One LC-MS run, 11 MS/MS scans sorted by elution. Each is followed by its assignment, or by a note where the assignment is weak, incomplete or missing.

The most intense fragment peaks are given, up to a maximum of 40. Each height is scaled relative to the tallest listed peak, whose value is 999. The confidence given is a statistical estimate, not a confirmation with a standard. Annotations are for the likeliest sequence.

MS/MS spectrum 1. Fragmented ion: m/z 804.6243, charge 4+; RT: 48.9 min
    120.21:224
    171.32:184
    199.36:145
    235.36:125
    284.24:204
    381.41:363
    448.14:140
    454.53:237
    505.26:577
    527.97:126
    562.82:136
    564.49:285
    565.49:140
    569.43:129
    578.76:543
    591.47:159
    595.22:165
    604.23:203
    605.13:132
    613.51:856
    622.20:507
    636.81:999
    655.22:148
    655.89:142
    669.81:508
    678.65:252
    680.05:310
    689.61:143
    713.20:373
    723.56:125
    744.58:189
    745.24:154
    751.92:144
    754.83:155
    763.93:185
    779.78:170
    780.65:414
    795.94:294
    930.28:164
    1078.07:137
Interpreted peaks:
284.24: y_2 +HK
381.41: y_3 +P
636.81: y_6 +PSA
680.05: y_13^2
744.58: y_14^2 +E
199.36: b_2 +TP
505.26: b_9^2
578.76: b_10^2 +F
171.32: a_2
120.21: imm F
Ranking:
1. TPSELHN(+0.98)DNFSLSTIAEGSHPNDDPSAPHK [80%]
2. TPSELHNDNFSLSTIAEGSHPNDDPSAPHK selected as M+1 [10%]
Observed mass: 3214.468 Da

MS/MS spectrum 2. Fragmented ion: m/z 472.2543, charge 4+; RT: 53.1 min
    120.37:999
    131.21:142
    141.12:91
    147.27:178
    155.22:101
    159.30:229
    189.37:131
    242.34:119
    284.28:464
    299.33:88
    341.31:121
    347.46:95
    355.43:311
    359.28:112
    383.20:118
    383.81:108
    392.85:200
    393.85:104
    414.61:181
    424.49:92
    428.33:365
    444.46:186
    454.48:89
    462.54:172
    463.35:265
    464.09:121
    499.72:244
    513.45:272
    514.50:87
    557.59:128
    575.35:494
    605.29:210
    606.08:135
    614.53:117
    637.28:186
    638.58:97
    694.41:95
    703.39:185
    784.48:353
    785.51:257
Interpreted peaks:
147.27: y_1 +K
159.30: y_3^2 +AV
499.72: y_12^2
Ranking:
1. DIGEGNLSTAAAAALAAAAVK selected as M+1 [30%]
2. DIGEGN(+0.98)LSTAAAAALAAAAVK [20%]
The extra dalton could be deamidation or an isotope peak.
Observed mass: 1884.988 Da (M+1 peak)

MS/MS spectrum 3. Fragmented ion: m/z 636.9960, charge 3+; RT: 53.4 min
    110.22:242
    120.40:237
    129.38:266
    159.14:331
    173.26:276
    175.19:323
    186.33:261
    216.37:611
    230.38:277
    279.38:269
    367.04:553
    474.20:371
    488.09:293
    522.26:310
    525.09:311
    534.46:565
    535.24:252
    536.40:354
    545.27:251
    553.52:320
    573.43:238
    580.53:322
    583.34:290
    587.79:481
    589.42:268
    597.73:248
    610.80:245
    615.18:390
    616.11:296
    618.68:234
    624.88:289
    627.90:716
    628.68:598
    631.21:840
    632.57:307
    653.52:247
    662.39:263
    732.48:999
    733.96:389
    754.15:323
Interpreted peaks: none made
Ranking: no peptide assigned
Observed mass: 1907.966 Da

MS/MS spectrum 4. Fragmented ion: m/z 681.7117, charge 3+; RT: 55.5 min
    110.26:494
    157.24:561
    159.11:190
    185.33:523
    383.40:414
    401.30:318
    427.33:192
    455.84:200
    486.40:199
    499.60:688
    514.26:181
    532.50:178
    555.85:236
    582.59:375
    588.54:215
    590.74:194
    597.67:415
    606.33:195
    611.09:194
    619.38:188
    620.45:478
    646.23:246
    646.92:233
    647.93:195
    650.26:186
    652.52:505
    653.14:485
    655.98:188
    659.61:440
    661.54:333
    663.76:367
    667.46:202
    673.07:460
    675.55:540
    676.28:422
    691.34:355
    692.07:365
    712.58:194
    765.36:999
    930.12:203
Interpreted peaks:
383.40: y_3 +HVK
619.38: y_5 +VH
691.34: y_12^2
765.36: y_13^2 +F
620.45: y_16^3 +SEL
652.52: y_17^3 +P
185.33: b_2 +SP
401.30: b_4 +SE
514.26: b_5 +L
661.54: b_6 +F
499.60: b_9^2 +AQH
555.85: b_10^2 +I
712.58: b_13^2 +VTI
157.24: a_2
486.40: a_5
655.98: b_12^2 or y_11^2
675.55: precursor-H2O^3
110.26: imm H
Ranking:
1. SPSELFAQHIVTIVHHVK selected as M+1 [90%]
Mods: none
Backbone bonds with an ion: 9 of 17
Observed mass: 2042.113 Da (M+1 peak)

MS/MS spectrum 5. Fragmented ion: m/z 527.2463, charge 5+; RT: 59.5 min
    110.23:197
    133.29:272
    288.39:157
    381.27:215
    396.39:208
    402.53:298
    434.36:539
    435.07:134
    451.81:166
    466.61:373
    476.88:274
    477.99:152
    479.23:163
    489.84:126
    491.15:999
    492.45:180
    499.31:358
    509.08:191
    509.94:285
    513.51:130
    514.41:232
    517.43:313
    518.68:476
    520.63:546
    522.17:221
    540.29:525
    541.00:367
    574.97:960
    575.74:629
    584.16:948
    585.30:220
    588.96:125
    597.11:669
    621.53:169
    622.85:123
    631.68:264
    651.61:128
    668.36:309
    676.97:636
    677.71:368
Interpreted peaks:
288.39: y_2 +LR
517.43: y_4 +DN
676.97: y_10^2
451.81: y_10^3
434.36: b_7^2
584.16: b_10^2 +LVS
651.61: b_16^3
518.68: b_13^3 or y_12^3
110.23: imm H
Ranking:
1. GIHFC(+57.02)HDLVSLC(+57.02)NFHNYDNLR selected as M+1 [85%]
Mods: carbamidomethylation on C5 and carbamidomethylation on C12
Backbone bonds with an ion: 6 of 20
Observed mass: 2631.195 Da (M+1 peak)

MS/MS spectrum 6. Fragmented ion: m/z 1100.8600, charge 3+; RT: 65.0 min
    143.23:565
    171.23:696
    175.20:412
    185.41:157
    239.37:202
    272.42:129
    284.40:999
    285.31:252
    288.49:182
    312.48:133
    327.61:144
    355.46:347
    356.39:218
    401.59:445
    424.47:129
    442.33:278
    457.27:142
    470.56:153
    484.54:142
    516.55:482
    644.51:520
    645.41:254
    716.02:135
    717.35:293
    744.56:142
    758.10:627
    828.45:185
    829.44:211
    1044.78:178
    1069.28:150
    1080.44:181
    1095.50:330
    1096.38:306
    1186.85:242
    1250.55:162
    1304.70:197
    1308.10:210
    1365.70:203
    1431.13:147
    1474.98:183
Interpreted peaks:
175.20: y_1 +R
288.49: y_2 +I
401.59: y_3 +I
516.55: y_4 +D
644.51: y_5 +Q
828.45: y_7 +AI
1431.13: y_13
744.56: y_14^2 +G
829.44: y_16^2 +IG
171.23: b_2 +AV
284.40: b_3 +L
355.46: b_4 +A
442.33: b_5 +S
424.47: b_5-H2O
143.23: a_2
716.02: b_13^2 or y_13^2
645.41: y_5 iso1
Ranking:
1. AVLASMDNENM(+15.99)HTPDIGGQGTTSQAIQDIIR selected as M+1 [40%]
2. AVLASMDNENM(+15.99)HTPDIGGQGTTSQAIQ(+0.98)DIIR [35%]
Observed mass: 3299.558 Da (M+1 peak)

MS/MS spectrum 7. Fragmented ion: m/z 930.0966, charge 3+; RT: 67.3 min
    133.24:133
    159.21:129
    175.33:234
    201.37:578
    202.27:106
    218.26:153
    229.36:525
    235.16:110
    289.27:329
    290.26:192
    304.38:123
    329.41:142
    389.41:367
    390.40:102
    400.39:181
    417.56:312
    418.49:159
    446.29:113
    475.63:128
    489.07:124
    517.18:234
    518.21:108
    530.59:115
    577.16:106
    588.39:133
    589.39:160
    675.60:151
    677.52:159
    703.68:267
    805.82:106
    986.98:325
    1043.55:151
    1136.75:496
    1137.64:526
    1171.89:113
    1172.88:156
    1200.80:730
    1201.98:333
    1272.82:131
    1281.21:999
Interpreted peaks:
175.33: y_1 +R
304.38: y_2 +E
417.56: y_3 +L
530.59: y_4 +I
677.52: y_5 +F
805.82: y_6 +Q
986.98: y_16^2
1043.55: y_17^2 +I
1136.75: y_18^2 +W
1200.80: y_20^2 +GA
229.36: b_2 +VE
389.41: b_3 +C(+57.02)
446.29: b_4 +G
517.18: b_5 +A
703.68: b_6 +W
400.39: y_3-NH3
201.37: a_2
675.60: a_6
159.21: imm W
390.40: b_3 iso1
518.21: b_5 iso1
Ranking:
1. VEC(+57.02)GAWIGYEHTSFC(+57.02)GQ(+0.98)QFILER [55%]
2. VEC(+57.02)GAWIGYEHTSFC(+57.02)GQQ(+0.98)FILER [20%]
3. VEC(+57.02)GAWIGYEHTSFC(+57.02)GQQFILER selected as M+1 [5%]
Observed mass: 2787.268 Da

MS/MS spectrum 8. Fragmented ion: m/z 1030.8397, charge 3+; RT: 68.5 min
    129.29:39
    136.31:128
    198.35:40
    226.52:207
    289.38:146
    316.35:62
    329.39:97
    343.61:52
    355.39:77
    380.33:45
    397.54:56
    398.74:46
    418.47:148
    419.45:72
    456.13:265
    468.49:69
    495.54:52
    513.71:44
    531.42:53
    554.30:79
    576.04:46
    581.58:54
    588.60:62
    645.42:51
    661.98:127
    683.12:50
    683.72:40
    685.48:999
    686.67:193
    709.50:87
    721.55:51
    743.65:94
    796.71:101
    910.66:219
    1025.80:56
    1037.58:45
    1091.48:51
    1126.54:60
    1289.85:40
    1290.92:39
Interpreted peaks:
289.38: y_3 +GGR
418.47: y_4 +E
531.42: y_5 +L
588.60: y_6 +G
685.48: y_7 +P
343.61: y_7^2
910.66: y_9 +PQ
1025.80: y_10 +D
1289.85: y_12 +YT
645.42: y_12^2
1091.48: y_20^2
329.39: b_3 +KAE
554.30: b_5 +PQ
683.72: b_6 +E
796.71: b_7 +L
1037.58: b_9 +LQ
576.04: b_10^2 +L
661.98: b_12^2 +DG
743.65: b_13^2 or y_14-H2O^2
136.31: imm Y
686.67: y_7 iso1
1290.92: y_12 iso1
Ranking:
1. KAEPQELLQLDGYTVDYTDPQPGLEGGR selected as M+1 [90%]
Mods: none
Backbone bonds with an ion: 16 of 27
Observed mass: 3089.497 Da (M+1 peak)

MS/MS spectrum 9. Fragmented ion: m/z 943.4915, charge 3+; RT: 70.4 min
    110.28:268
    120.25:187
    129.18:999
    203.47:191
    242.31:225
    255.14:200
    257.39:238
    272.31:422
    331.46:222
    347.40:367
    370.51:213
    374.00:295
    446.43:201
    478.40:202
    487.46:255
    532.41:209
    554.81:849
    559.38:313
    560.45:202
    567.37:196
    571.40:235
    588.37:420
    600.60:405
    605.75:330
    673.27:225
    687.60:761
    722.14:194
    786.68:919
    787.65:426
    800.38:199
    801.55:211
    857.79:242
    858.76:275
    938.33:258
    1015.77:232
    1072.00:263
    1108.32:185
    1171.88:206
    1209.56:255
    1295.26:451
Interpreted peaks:
272.31: y_2 +PR
858.76: y_7
1209.56: y_10 +THL
605.75: y_10^2
786.68: y_13^2 +SQF
1072.00: y_19^2
242.31: b_2 +KL
588.37: b_5 +GC(+57.02)E
687.60: b_6 +V
800.38: b_7 +L
673.27: b_13^2
571.40: b_5-NH3
801.55: b_15-H2O^2
110.28: imm H
120.25: imm F
Ranking:
1. KLGC(+57.02)EVLGVSVDSQFTHLAWIN(+0.98)TPR [15%]
2. KLGC(+57.02)EVLGVSVDSQFTHLAWINTPR selected as M+1 [10%]
The extra dalton could be deamidation or an isotope peak.
Observed mass: 2827.453 Da

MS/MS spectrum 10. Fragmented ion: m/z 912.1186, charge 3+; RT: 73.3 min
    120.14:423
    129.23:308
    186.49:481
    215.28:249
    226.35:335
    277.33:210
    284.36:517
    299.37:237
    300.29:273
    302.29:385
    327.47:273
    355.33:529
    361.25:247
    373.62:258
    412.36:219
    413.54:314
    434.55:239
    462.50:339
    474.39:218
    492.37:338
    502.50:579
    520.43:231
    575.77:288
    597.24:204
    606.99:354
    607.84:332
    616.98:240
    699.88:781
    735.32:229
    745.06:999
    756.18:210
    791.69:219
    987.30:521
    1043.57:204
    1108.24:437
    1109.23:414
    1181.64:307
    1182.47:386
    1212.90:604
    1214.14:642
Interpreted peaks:
791.69: y_6
699.88: y_12^2
987.30: y_17^2
1043.57: y_18^2 +L
1108.24: y_19^2 +E
1181.64: y_20^2 +F
302.29: b_3 +EGD
520.43: b_5 +AF
355.33: b_4-H2O
120.14: imm F
Ranking:
1. EGDAFELTC(+57.02)EAIGKPQ(+0.98)PVMVTWVR [40%]
2. EGDAFELTC(+57.02)EAIGKPQPVMVTWVR selected as M+1 [40%]
The extra dalton could be deamidation or an isotope peak.
Observed mass: 2733.334 Da

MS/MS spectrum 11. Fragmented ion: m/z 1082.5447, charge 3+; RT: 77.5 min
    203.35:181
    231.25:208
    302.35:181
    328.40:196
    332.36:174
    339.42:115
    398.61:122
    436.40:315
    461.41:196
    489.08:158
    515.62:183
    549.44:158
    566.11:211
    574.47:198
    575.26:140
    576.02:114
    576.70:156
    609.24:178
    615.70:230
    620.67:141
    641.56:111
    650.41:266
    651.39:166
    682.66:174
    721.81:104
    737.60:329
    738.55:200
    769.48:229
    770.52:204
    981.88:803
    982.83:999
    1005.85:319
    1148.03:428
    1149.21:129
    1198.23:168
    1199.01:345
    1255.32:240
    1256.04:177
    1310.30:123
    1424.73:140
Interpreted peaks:
332.36: y_3 +GQK
461.41: y_4 +E
574.47: y_5 +I
1148.03: y_20^2
1199.01: y_21^2 +T
1005.85: y_27^3
231.25: b_2 +VM
302.35: b_3 +A
1310.30: y_23-H2O^2
203.35: a_2
737.60: b_7 or y_6
1255.32: y_22^2 or b_23^2
Ranking:
1. VMAPPLQITPQTATVAFDN(+0.98)VHFEYIEGQK [35%]
2. VMAPPLQ(+0.98)ITPQTATVAFDNVHFEYIEGQK [15%]
3. VMAPPLQITPQ(+0.98)TATVAFDNVHFEYIEGQK [15%]
These differ only in where the modification sits.
Observed mass: 3244.612 Da

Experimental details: The biological material was derived from Mus musculus. The study profiles the retinal proteome of three inherited retinal degeneration mouse models (rd10, RhoP23H/WT and Rpe65 knockout) against age- and sex-matched wild-type mice to find shared disease pathways and drug targets in retinitis pigmentosa. Cohorts were raised at two institutions and measured in three facilities with data-dependent or data-independent acquisition. The runs here are P23H heterozygous retinas from one data-dependent acquisition cohort. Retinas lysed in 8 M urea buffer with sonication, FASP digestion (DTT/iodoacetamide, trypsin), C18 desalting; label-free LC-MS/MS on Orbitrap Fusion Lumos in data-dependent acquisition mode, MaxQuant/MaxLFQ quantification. Experimental condition: material: retina; genotype: RhoP23H/WT heterozygous; health: retinitis pigmentosa model (autosomal dominant). Proteins were proteolysed with trypsin. Tandem mass spectra were obtained on Orbitrap Fusion Lumos by means of HCD fragmentation. Low-resolution MS/MS; allow 0.5 m/z on fragment masses.